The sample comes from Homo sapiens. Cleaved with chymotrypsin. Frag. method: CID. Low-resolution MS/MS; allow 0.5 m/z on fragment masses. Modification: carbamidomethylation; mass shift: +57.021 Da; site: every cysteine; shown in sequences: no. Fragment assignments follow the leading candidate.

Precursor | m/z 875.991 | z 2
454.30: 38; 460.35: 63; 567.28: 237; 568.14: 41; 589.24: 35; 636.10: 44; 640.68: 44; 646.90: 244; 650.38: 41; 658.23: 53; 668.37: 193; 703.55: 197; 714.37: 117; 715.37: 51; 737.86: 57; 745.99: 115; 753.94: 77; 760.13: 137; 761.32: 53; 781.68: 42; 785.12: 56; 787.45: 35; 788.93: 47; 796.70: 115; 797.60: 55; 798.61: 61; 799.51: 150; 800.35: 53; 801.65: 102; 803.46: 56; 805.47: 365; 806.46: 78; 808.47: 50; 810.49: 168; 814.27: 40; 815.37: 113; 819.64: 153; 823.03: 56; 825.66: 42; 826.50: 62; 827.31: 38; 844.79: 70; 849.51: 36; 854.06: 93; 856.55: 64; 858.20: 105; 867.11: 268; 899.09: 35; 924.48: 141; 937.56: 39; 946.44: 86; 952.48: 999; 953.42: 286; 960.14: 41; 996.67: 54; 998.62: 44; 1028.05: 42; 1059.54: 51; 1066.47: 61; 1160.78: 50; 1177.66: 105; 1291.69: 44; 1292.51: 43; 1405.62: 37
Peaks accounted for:
y7	799.51
y8 +F	946.44
y11 +PTF	1291.69
y14++ +RTT	825.66
b4	460.35
b6 +PT	658.23
b7 +F	805.47
b8 +F	952.48
b10 +PK	1177.66
b12 +DI	1405.62
b12++	703.55
b13++ +L	760.13
b14++ +T	810.49
b7-H2O	787.45
a8	924.48
precursor-H2O++	867.11
y7 iso1	800.35
b7 iso1	806.46
b8 iso1	953.42
y11 iso1	1292.51
Rank 1: TRTTPTFFPKDILTL (99%)
Modifications: none | Monoisotopic mass: 1749.9665 Da | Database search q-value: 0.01 | Protein: Lysosomal alpha-glucosidase (GAA, P10253) | Species: Homo sapiens | Observed mass: 1749.967 Da | Residues whose order the peaks leave open: R2-T4, P5-T6, P9-K10, D11-I12